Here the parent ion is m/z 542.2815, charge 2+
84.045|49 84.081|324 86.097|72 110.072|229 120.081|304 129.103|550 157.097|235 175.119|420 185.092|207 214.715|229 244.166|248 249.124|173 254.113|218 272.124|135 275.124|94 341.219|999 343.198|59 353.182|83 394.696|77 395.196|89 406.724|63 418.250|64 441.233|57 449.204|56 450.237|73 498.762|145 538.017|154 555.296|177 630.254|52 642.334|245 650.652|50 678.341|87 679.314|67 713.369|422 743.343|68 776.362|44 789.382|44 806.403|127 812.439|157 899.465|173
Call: SPSVASHGVSR
P(correct): 99%
PTMs: none | Chemical formula: C44H74N16O16 | Monoisotopic mass: 1082.5469 Da | Error: +1.5 ppm | Intensity explained: 43% | Species: Mus musculus | Precursor neutral mass: 1082.548 Da | Order not fixed by the main ion series: H7-S10
Fragment ions: 175.12 y1; 555.30 y5; 642.33 y6; 713.37 y7; 812.44 y8; 406.72 y8++; 899.47 y9; 450.24 y9++; 498.76 y10++; 185.09 b2; 272.12 b3; 441.23 y9-H2O++; 254.11 b3-H2O; 353.18 b4-H2O; 157.10 a2; 110.07 Imm-H

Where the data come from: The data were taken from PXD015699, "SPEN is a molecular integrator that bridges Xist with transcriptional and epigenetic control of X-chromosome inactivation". Sample: Mus musculus. Conditions of this sample: material: nuclear extract; extract: GFP-trap immunoprecipitate. Digested with trypsin. Fragmentation was carried out by HCD, with Q Exactive HF-X as the instrument.